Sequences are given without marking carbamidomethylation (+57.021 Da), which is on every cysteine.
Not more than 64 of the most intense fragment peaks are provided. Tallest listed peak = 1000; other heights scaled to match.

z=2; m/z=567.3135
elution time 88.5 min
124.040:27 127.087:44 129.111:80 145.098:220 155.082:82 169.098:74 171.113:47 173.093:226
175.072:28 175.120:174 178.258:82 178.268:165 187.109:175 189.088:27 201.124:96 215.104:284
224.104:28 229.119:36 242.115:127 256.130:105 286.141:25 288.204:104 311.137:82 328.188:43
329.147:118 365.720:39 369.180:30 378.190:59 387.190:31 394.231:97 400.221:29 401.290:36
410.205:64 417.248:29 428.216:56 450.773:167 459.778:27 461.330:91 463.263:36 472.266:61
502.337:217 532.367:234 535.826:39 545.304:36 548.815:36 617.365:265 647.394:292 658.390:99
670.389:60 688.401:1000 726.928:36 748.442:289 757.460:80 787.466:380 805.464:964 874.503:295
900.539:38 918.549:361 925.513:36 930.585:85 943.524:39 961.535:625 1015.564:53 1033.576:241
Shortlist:
- ATSSVADTLLR - confident
Modified residues: none
Molecular formula: C47H84N14O18
Share of listed intensity explained: 49%
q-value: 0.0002
Protein match: Hypothetical conserved protein (RHE_CH04117, Q2K2S6)
Protein positions: 70-80
Protein's organism: Rhizobium etli
Marked peaks: 145.098 = a2; 155.082 = b2-18; 169.098 = internal-SV-18; 171.113 = internal-VA; 173.093 = b2; 175.072 = internal-SS; 175.120 = y1; 187.109 = internal-SV; 189.088 = internal-TS; 242.115 = b3-18; 286.141 = internal-VAD; 288.204 = y2; 329.147 = b4-18; 387.190 = internal-VADT; 401.290 = y3; 428.216 = b5-18; 472.266 = y9-18^2; 502.337 = y4; 617.365 = y5; 670.389 = y6-18; 688.401 = y6; 787.466 = y7; 874.503 = y8; 943.524 = y9-18; 961.535 = y9

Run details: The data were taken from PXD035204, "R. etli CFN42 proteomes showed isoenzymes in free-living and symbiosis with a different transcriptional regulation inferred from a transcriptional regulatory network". Organism of origin: Rhizobium etli CFN 42. Recorded for this sample: strain: CFN42; material: bacteroids from root nodules; setting: symbiosis with Phaseolus vulgaris; time: 18 days post-inoculation. Digestion was done with trypsin. MS/MS on LTQ, fragmentation by HCD.